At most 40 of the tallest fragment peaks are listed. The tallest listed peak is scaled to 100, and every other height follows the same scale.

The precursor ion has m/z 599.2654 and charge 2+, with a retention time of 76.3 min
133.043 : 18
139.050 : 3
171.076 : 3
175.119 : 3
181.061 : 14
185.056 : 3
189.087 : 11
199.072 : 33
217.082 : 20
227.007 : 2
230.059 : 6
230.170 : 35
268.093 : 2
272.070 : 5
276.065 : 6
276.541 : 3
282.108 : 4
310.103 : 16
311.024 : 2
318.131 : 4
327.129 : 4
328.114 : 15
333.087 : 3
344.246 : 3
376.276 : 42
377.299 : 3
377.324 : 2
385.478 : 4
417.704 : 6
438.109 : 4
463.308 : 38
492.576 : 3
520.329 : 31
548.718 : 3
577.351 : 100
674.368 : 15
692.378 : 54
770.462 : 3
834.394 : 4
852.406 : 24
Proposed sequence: [+42.0106]-SSEC[+57.0215]DGGSK[+229.1629] (confident)
Modifications: acetylation on the N-terminus, carbamidomethylation on C4 and a TMT 6/10/11-plex tag on K9 | Theoretical neutral mass: 1196.5182 Da | Precursor mass error: -1.6 ppm | Cleavages seen: 7 of 8 | Source protein: Sorbin and SH3 domain-containing protein 1 (SORBS1, Q9BX66) | Protein's organism: Homo sapiens | Neutral mass: 1196.516 Da | Residues the ladder does not order: S1-S2
Interpreted peaks:
* 133.043 = C(cam) immonium
* 189.087 = a2
* 199.072 = b2-H2O
* 217.082 = b2
* 230.170 = tag ion
* 276.065 = internal C[+57.0215]D
* 318.131 = a3
* 328.114 = b3-H2O
* 333.087 = internal C[+57.0215]DG
* 376.276 = y1
* 417.704 = y6-H2O++
* 463.308 = y2
* 520.329 = y3
* 577.351 = y4
* 674.368 = y5-H2O
* 692.378 = y5
* 834.394 = y6-H2O
* 852.406 = y6

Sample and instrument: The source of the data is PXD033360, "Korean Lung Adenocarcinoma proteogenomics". Species: Homo sapiens. Recorded for this sample: material: lung tissue; clinical group: never-smoker lung adenocarcinoma without EGFR or ALK alteration; extract: tryptic peptides, high-pH reversed-phase fraction, global proteome; fraction: 19. The enzyme used for digestion was trypsin. Instrument = Q Exactive; fragmentation = HCD.